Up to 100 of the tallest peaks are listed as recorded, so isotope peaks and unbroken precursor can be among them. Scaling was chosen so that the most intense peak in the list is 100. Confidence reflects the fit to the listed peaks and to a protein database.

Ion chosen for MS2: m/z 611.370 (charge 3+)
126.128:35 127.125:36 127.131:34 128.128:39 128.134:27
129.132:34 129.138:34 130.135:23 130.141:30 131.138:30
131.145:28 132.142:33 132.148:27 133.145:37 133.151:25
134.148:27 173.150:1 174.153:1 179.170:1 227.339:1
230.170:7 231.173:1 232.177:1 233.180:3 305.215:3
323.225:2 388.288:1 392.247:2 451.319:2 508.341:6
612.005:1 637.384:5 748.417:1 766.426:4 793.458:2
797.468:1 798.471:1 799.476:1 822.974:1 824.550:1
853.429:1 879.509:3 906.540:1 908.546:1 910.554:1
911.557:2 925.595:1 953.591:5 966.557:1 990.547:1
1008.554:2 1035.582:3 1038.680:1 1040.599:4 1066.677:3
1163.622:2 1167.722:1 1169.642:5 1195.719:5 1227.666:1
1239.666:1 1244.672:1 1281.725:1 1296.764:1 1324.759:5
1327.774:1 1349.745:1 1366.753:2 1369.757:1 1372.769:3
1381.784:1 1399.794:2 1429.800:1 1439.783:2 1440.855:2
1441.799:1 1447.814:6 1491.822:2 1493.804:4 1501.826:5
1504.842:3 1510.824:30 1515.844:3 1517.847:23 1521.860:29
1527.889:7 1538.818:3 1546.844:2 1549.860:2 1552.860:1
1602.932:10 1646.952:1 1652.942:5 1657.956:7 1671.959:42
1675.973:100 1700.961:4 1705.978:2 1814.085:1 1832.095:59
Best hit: (tmtpro)-SK(tmtpro)ELEEGK(tmtpro), 0.90
Calculated mass: 1831.0873 Da
Bond coverage: 7 of 7
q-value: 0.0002
Protein: Neural cell adhesion molecule 2 (Ncam2, Q6RKB3)
Location: 750-757
Species: Rattus norvegicus
Stretches of unproven order: none
Fragment assignments: 126.128 = reporter ion | 127.125 = reporter ion | 127.131 = reporter ion | 128.128 = reporter ion | 128.134 = reporter ion | 129.132 = reporter ion | 129.138 = reporter ion | 130.135 = reporter ion | 130.141 = reporter ion | 131.138 = reporter ion | 131.145 = reporter ion | 132.142 = reporter ion | 132.148 = reporter ion | 133.145 = reporter ion | 133.151 = reporter ion | 134.148 = reporter ion | 305.215 = intact tag | 392.247 = b1 | 451.319 = y1 | 508.341 = y2 | 637.384 = y3 | 748.417 = y4-H2O | 766.426 = y4 | 824.550 = b2 | 879.509 = y5 | 925.595 = a3 | 953.591 = b3 | 990.547 = y6-H2O | 1008.554 = y6 | 1038.680 = a4 | 1066.677 = b4 | 1167.722 = a5 | 1195.719 = b5 | 1296.764 = a6 | 1324.759 = b6 | 1381.784 = b7 | 1440.855 = y7 | 1832.095 = parent

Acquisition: Biological source: Rattus norvegicus. Conditions of this sample: material: hippocampus; time: young adult (8 weeks old at start); tmt mix: ethanol gavage and water gavage rats; fraction: 1. Protein digestion was performed with trypsin. The instrument in this experiment was Q Exactive HF.